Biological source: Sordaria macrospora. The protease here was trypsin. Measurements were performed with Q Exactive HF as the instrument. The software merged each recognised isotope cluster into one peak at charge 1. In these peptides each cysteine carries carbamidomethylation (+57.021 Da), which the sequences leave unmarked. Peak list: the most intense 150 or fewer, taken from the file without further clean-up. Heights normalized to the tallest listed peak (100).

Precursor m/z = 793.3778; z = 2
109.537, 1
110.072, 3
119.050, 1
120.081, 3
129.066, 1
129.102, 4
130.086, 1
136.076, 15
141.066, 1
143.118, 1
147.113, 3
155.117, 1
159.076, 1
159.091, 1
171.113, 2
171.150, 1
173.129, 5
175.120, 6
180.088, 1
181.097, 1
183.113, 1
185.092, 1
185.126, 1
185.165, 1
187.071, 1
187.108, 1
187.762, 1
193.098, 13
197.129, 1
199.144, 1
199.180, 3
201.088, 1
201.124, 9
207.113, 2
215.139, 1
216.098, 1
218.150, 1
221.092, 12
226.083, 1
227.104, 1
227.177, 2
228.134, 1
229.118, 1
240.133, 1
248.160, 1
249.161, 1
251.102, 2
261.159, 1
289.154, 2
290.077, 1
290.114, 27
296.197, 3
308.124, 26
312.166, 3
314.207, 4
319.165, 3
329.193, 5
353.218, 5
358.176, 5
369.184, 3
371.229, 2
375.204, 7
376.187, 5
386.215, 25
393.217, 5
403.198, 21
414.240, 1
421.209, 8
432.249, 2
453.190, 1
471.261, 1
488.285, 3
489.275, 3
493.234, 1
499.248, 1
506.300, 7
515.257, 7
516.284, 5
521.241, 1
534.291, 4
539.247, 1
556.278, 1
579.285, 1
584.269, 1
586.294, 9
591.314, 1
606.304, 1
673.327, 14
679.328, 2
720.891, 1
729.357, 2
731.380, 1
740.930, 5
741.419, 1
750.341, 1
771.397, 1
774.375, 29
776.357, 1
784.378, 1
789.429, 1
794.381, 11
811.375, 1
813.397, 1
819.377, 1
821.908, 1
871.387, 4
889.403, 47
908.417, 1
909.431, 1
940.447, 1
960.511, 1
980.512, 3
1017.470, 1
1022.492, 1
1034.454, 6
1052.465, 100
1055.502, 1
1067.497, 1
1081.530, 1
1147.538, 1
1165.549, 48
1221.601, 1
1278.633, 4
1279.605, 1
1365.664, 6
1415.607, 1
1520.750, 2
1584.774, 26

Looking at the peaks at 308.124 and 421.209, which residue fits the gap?
The distance between the peaks is 113.085, which fits the residue mass of leucine or isoleucine (L/I), 113.084.

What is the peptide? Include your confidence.
GYSLLYDTSAEGPGR - almost certain, 99%

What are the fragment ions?
136.076: Imm-Y
141.066: internal SA-H2O
159.076: internal SA
173.129: internal SL-CO
175.120: y_1
183.113: internal SL-H2O
187.071: internal EG
193.098: a_2
199.180: internal LL-CO
201.088: internal AE
201.124: internal SL
221.092: b_2
227.177: internal LL
251.102: internal YS
290.114: b_3-H2O
296.197: internal SLL-H2O
308.124: b_3
312.166: y_3-NH3
314.207: internal SLL
329.193: y_3
369.184: y_4-NH3
386.215: y_4
403.198: b_4-H2O
421.209: b_4
506.300: a_5
515.257: y_5
516.284: b_5-H2O
534.291: b_5
586.294: y_6
673.327: y_7
774.375: y_8
784.378: precursor-H2O^2+
871.387: y_9-H2O
889.403: y_9
1034.454: y_10-H2O
1052.465: y_10
1147.538: y_11-H2O
1165.549: y_11
1278.633: y_12
1365.664: y_13

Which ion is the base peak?
At m/z 1052.465 the ion is y_10, which denotes the last 10 residues (YDTSAEGPGR), charge 1+.

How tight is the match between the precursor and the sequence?
The mass error is -0.6 ppm, as the calculated m/z is 793.3783.

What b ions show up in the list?
b2, b3, b4 and b5.

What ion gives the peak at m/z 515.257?
The signal at m/z 515.257 corresponds to y_5, namely the last 5 residues (EGPGR), charge 1+.